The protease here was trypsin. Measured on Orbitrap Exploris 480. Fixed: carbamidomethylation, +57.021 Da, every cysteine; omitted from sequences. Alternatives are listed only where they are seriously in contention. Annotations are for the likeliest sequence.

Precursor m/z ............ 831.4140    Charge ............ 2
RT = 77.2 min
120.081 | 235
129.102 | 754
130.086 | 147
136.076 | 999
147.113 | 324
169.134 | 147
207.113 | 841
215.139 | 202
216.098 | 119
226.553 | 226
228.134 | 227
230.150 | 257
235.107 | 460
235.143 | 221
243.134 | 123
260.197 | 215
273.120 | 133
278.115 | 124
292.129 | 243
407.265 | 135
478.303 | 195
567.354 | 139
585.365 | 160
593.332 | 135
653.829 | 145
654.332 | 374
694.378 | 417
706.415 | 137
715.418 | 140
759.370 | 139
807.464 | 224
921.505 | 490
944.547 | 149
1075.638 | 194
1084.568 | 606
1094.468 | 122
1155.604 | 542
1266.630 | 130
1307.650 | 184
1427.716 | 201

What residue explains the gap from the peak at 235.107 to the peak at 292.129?
The gap equals 57.022 and corresponds to glycine (G), which has a residue mass of 57.021.

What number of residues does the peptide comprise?
It contains 15 residues.

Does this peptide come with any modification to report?
No, none to report.

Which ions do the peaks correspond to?
y1 +K 147.113 | y2 +I 260.197 | y3 +F 407.265 | y4 +A 478.303 | y5 +D 593.332 | y6 +T 694.378 | y7 +I 807.464 | y8 +N 921.505 | y9 +Y 1084.568 | y10 +A 1155.604 | y13 +GSQ 1427.716 | b2 +AY 235.107 | b3 +G 292.129 | y1-18 129.102 | y1-17 130.086 | y11-17 1266.630 | a2 207.113 | int IT 215.139 | int SQ 216.098 | int NI 228.134 | int GSQ 273.120 | int YN 278.115 | F immonium 120.081 | Y immonium 136.076

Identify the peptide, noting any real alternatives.
AYGSQAYNITDAFIK
How sure: high